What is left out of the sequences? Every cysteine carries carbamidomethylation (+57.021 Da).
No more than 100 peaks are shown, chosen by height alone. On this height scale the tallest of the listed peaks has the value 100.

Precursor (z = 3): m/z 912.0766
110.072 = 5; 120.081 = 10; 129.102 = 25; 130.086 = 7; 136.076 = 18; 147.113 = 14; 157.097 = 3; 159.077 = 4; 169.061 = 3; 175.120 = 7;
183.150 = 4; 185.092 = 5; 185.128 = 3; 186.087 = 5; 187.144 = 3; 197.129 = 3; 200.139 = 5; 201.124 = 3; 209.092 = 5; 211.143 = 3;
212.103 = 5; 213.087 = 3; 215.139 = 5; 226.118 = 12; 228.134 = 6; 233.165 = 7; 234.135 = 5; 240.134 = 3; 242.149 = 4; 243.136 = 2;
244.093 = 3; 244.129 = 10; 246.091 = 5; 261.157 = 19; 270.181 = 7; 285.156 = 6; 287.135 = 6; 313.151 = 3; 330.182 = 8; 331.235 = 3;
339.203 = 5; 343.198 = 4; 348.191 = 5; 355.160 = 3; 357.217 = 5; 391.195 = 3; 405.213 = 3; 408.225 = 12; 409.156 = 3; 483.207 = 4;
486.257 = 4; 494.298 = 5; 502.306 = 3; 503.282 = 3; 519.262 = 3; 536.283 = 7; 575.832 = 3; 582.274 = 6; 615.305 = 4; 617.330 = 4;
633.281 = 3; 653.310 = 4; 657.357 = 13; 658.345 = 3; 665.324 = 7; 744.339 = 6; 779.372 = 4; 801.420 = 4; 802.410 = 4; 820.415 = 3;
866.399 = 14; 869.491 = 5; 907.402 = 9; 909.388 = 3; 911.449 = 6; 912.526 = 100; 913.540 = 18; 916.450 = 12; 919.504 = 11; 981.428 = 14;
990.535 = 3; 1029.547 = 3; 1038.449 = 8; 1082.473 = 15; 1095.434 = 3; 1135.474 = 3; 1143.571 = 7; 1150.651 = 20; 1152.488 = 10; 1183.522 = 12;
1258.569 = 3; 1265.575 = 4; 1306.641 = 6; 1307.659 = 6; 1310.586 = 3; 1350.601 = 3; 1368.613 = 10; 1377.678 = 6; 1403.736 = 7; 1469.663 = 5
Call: DKIEEEYMNLTGQTTDSNEQFNK
Estimated confidence: almost certain, 99%
Modified residues: none
Formula: C114H176N30O46S
Matched intensity: 46%
Bonds covered: 20 of 22
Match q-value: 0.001
Stretches of unproven order: D1-K2, G12-Q13
Peak labels:
120.08 → Imm-F
129.10 → y1-H2O
130.09 → y1-NH3
136.08 → Imm-Y
147.11 → y1
159.08 → internal TG
186.09 → internal GQ
187.14 → internal LT-CO
197.13 → internal LT-H2O
200.14 → internal NL-CO
215.14 → internal LT
226.12 → b2-H2O
228.13 → internal NL
243.14 → internal IE
244.09 → internal NE
244.13 → b2
246.09 → internal MN
261.16 → y2
287.14 → internal TGQ
339.20 → b3-H2O
357.22 → b3
391.20 → y3-NH3
408.23 → y3
409.16 → internal YMN
486.26 → b4
519.26 → y4-NH3
536.28 → y4
615.31 → b5
633.28 → b10++
665.32 → y5
744.34 → b6
779.37 → y6
866.40 → y7
907.40 → b7
981.43 → y8
1038.45 → b8
1082.47 → y9
1135.47 → b9-NH3
1152.49 → b9
1183.52 → y10
1265.58 → b10
1350.60 → y12-H2O
1368.61 → y12
1469.66 → y13

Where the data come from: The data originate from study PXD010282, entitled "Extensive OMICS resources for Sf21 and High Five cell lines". The study covers Spodoptera frugiperda and Trichoplusia ni. The sample: strain: Sf21; material: cells; extract: tryptic peptides, high pH reversed-phase prefractionated; method: MaxQuant Andromeda peak list, HCD FTMS. Cleavage enzyme: trypsin. Where isotope peaks gave a fragment's charge, it was converted to its singly charged m/z.